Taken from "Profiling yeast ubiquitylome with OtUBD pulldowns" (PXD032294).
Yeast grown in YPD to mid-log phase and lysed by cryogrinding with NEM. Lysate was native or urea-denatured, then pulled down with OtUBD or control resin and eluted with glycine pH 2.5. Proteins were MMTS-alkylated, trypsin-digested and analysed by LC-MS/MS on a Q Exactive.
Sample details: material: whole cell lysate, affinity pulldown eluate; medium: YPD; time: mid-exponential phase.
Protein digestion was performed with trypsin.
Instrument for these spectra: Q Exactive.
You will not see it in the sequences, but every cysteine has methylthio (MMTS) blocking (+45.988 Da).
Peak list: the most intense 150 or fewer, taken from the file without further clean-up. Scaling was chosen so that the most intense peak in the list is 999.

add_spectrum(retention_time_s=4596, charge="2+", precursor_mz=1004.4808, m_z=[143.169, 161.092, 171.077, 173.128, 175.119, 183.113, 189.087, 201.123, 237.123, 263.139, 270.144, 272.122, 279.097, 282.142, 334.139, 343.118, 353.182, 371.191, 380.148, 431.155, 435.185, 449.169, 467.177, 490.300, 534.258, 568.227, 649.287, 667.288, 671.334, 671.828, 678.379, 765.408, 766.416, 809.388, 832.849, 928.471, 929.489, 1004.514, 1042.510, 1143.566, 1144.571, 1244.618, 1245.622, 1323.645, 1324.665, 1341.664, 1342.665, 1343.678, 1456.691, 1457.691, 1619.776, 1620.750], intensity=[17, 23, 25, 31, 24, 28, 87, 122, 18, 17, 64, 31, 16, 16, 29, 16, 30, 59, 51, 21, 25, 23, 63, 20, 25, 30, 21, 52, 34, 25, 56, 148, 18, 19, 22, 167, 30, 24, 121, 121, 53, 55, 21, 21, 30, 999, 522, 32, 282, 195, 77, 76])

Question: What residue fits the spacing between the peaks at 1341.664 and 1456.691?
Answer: The distance between the peaks is 115.027, which fits the residue mass of aspartate (D), 115.027.

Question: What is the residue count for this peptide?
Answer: 18 residues in total.

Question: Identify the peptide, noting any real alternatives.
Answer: VTSTYDPTTNYSSTTTLR, probability 99%

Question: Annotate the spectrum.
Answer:
internal TS-CO: 161.092
internal TS-H2O: 171.077
a2: 173.128
y1: 175.119
b2-H2O: 183.113
internal TS: 189.087
b2: 201.123
b3-H2O: 270.144
internal YD: 279.097
b4-H2O: 371.191
internal TYD: 380.148
internal STYD: 467.177
y4: 490.300
b5-H2O: 534.258
b6-H2O: 649.287
b6: 667.288
y12++: 671.334
y6: 678.379
y7: 765.408
y7 13C: 766.416
y8: 928.471
y9: 1042.510
y10: 1143.566
y10 13C: 1144.571
y11: 1244.618
y11 13C: 1245.622
y12-H2O: 1323.645
y12: 1341.664
y12 13C: 1342.665
y12 13C2: 1343.678
y13: 1456.691
y13 13C: 1457.691
y14: 1619.776

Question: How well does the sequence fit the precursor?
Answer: The computed m/z is 1004.4789; the error is therefore +1.9 ppm.

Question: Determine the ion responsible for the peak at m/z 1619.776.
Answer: The signal at m/z 1619.776 is annotated y14: the last 14 residues (YDPTTNYSSTTTLR), charge 1+.

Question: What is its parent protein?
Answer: Phosphatidylinositol 4,5-bisphosphate 5-phosphatase INP54 (INP54, Q08227), residues 209 to 226.

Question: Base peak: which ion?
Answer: The peak at m/z 1341.664 is assigned to y12, which represents the last 12 residues (PTTNYSSTTTLR), charge 1+.